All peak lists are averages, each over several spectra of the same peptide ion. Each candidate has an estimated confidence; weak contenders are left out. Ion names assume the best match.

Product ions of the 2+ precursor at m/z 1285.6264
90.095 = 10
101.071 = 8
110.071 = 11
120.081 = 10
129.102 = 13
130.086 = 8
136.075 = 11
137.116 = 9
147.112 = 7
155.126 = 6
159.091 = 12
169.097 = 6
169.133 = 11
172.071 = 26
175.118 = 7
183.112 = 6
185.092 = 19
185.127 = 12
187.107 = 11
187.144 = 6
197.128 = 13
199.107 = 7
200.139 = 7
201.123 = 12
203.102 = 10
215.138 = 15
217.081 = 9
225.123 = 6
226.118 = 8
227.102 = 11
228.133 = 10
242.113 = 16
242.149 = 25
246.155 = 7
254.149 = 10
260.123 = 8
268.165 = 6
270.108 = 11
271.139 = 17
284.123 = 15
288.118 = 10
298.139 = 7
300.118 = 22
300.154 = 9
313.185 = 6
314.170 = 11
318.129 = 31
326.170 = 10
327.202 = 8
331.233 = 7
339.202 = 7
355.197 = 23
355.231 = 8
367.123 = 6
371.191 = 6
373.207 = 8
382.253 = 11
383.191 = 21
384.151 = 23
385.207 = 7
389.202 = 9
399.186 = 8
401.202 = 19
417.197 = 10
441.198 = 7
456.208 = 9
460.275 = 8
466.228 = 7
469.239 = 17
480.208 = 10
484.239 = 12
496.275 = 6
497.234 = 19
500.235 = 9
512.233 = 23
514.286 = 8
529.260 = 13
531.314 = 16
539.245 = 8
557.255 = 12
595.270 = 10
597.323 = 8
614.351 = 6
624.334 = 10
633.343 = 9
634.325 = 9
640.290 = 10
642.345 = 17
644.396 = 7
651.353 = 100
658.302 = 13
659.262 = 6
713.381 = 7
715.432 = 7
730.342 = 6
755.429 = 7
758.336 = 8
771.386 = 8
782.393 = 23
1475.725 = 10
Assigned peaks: y6 651.353; b3 318.129; y7 782.393; internal PEGVE 512.233; internal PGDN 384.151; b3-H2O 300.118; internal PEGV 383.191; internal PGDNI 497.234; internal GTIE 401.202; b2-H2O 185.092; internal TGT-H2O 242.113; internal PEG 284.123; b7-H2O 658.302; b6-H2O 557.255; y3 382.253; internal PGD 270.108; b4 417.197; y14-CH4SO 1475.725; b2 203.102; y1-H2O 137.116; y6-NH3 634.325; b5-H2O 500.235; a4 389.202; y6-H2O 633.343; b8-H2O 771.386; b4-H2O 399.186; internal TGTI 373.207; internal TGT 260.123; y1 155.126; internal PEGVEM(ox) 659.262
Best hit: TTDVTGTIELPEGVEM(ox)VMPGDNIK(+8)
How sure: good
Alternatives: none found
Modifications: oxidation on M16 and a heavy SILAC label on K24; Formula: C102[13C]6H180N24[15N]2O41S2; Intensity explained: 42%; Order not fixed by the main ion series: T5-V17, P19-D21, N22-I23

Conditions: Taxon: Escherichia coli. Fragmentation by HCD.